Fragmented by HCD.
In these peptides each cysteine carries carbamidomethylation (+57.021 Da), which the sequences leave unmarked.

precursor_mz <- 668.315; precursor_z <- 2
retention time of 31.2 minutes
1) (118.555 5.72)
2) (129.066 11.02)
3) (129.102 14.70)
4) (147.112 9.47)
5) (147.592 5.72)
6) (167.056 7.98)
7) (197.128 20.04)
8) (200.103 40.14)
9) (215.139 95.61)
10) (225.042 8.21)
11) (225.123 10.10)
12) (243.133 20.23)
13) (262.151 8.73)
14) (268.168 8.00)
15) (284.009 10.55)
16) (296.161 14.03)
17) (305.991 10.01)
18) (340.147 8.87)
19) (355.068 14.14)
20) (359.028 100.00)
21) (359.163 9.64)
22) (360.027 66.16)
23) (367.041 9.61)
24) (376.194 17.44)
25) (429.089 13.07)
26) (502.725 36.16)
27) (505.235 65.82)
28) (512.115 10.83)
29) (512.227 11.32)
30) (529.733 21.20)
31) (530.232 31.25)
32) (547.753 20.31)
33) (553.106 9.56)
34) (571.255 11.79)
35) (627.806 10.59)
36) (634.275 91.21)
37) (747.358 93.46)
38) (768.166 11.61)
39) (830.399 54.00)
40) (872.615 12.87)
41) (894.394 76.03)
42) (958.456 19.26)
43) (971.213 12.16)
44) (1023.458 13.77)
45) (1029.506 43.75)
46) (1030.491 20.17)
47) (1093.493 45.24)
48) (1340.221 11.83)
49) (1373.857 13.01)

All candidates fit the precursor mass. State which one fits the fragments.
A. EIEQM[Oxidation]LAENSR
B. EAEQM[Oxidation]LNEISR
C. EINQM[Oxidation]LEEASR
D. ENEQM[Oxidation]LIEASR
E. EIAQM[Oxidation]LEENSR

E fits best.

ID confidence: 99%
Peak assignments:
200.103 internal AQ
215.139 a2
225.123 b2-H2O
243.133 b2
262.151 y2
296.161 b3-H2O
359.163 y3-NH3
376.194 y3
502.725 y8-H2O 2+
505.235 y4
571.255 b5-H2O
634.275 y5
747.358 y6
830.399 y7-CH4SO
894.394 y7
958.456 y8-CH4SO
1093.493 y9